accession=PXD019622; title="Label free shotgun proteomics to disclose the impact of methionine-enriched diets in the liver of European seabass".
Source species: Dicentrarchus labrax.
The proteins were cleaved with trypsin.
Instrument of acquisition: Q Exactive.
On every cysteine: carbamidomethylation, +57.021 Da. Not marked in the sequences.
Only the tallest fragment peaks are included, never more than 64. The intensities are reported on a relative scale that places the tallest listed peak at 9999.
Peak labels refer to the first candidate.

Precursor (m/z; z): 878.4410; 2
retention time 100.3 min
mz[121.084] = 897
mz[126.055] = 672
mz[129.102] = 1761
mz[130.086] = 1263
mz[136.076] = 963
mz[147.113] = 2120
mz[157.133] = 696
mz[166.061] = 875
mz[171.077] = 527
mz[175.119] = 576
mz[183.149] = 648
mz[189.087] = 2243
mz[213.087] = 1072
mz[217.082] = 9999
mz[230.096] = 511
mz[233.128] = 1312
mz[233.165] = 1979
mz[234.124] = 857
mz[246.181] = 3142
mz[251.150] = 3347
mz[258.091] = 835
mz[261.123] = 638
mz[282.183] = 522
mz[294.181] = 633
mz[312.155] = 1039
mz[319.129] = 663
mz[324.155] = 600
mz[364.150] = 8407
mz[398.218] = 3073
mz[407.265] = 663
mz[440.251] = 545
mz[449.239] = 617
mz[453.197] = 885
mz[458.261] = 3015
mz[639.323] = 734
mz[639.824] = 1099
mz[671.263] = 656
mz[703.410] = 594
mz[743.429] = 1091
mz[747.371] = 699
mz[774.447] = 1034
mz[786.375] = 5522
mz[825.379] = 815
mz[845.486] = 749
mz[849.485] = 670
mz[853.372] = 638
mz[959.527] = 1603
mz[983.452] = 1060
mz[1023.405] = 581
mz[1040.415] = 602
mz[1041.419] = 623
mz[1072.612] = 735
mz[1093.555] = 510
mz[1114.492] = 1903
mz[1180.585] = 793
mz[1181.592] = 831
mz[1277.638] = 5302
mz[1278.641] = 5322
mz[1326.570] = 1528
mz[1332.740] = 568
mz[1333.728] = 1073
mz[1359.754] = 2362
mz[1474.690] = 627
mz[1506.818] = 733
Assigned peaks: 147.113: y(1) +K; 246.181: y(2) +V; 458.261: y(4) +PD; 747.371: y(7) +SAM; 1474.690: y(13); 786.375: y(14) 2+ +P; 282.183: b(3) +ALP; 129.102: y(1)-H2O; 130.086: y(1)-NH3; 440.251: y(4)-H2O; 157.133: a(2)
Likeliest peptide: ALPPEEQMISAMPDVK - 90%
Elemental formula: C76H126N18O25S2 | Calculated mass: 1754.8583 Da | Mass error: +5.2 ppm | Bond coverage: 6 of 15 | Source protein: Protein phosphatase 1G (ppm1g, A0A8C4E8W5) | Order not fixed by the main ion series: A1-L2, P4-I9, S10-M12, P13-D14
Likely interfering peptide: IHFPLATYAPVISAEK, 2+, precursor 878.99. Ions: 251.150: b(2); 398.218: b(3); 743.429: y(7); 1359.754: y(13); 1506.818: y(14)